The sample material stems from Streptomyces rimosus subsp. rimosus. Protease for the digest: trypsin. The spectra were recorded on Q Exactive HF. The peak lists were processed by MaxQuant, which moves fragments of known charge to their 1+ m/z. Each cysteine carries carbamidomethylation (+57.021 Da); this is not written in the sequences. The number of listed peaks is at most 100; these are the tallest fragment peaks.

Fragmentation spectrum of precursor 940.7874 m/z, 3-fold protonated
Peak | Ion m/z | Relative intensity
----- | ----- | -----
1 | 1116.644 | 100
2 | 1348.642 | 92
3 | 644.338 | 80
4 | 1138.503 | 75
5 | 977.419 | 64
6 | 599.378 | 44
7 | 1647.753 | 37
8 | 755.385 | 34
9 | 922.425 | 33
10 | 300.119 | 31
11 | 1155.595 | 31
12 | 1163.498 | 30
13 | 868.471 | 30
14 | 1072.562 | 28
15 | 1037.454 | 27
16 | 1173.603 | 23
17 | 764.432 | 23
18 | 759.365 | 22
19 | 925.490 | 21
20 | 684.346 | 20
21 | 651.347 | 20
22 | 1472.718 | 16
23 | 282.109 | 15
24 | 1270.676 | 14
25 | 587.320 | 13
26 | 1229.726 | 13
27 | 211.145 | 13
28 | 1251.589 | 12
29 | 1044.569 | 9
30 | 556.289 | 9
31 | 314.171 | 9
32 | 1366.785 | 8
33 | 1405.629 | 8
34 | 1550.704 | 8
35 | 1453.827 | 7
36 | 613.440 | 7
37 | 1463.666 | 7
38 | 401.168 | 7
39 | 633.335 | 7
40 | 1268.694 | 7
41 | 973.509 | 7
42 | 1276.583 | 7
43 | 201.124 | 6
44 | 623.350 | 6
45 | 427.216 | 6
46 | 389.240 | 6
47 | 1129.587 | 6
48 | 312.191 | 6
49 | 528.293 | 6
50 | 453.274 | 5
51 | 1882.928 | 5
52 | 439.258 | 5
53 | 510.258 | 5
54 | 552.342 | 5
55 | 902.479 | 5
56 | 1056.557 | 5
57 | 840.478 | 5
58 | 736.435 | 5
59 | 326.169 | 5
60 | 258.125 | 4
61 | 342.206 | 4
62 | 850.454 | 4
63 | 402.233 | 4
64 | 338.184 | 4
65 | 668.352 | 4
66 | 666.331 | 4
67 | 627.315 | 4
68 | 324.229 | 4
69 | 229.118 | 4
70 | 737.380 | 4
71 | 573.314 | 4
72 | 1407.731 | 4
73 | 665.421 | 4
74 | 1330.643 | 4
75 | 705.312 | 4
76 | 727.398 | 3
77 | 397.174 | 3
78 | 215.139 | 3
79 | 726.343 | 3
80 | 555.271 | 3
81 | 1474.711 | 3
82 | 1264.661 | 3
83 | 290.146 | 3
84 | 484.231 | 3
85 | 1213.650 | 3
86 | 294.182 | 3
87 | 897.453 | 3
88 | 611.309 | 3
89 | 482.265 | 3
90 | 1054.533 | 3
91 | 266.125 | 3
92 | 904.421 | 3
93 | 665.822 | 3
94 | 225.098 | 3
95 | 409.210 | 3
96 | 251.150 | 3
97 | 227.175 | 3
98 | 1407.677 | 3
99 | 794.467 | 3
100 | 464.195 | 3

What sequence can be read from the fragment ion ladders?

Precursor (3+) at m/z 940.7874: neutral mass 2819.340 Da.

Series: y; read from: C-terminus; start: water plus a proton (19.018):
y2 290.146: +271.128 = a gap consistent with D + R
y 587.320: +297.174 = a gap, left open
y 644.338: +57.018 = G
y 759.365: +115.027 = D
y 922.425: +163.060 = Y
y 1037.454: +115.029 = D
y 1138.503: +101.049 = T
y 1251.589: +113.086 = L/I
y 1348.642: +97.053 = P
y 1463.666: +115.024 = D
y 1550.704: +87.038 = S
y 1647.753: +97.049 = P
From the final y ion to the full peptide (MH+): 1172.59 = a gap, left open

From a start of one proton (1.007), the b ions read from the N-terminal end:
b2 201.124: +200.117 = a gap consistent with L/I + S, or T + V
b 556.289: +355.165 = a gap, left open
b 684.346: +128.057 = Q
b 755.385: +71.039 = A
b 868.471: +113.086 = L/I
b 925.490: +57.019 = G
b 1072.562: +147.072 = F
b 1173.603: +101.041 = T
b 1472.718: +299.115 = a gap, left open

Putting the steps together: {200.117}{355.165}QALGFTPSDPLTDYDG{297.174}{271.128}. This is not a full sequence. I and L are not distinguished.

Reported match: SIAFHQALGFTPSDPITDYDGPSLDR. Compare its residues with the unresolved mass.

SI weighs 200.116, for the gap of 200.117.
AFH weighs 355.164, for the gap of 355.165.
PSL weighs 297.169, for the gap of 297.174.
DR weighs 271.128, for the gap of 271.128.
The whole peptide comes to 2819.340 Da, against 2819.340 measured.

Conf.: 0.99
Explained peaks: 201.124 b2, 211.145 PI internal, 215.139 IT internal, 229.118 LD internal, 266.125 HQ internal, 282.109 PSD-H2O internal, 290.146 y2, 294.182 PIT-H2O internal, 300.119 PSD internal, 312.191 PIT internal, 326.169 DPI internal, 397.174 PSDP internal, 401.168 TPSD internal, 427.216 DPIT internal, 484.231 AFHQ internal, 510.258 PSDPI internal, 528.293 a5, 556.289 b5, 587.320 y5, 611.309 PSDPIT internal, 627.315 y6-NH3, 644.338 y6, 665.822 y12-H2O(2+), 666.331 b6-H2O, 684.346 b6, 705.312 PITDYD internal, 737.380 b7-H2O, 755.385 b7, 759.365 y7, 840.478 a8, 850.454 b8-H2O, 868.471 b8, 904.421 y8-H2O, 922.425 y8, 925.490 b9, 1037.454 y9, 1044.569 a10, 1072.562 b10, 1138.503 y10, 1155.595 b11-H2O, 1173.603 b11, 1251.589 y11, 1348.642 y12, 1463.666 y13, 1472.718 b14, 1550.704 y14, 1647.753 y15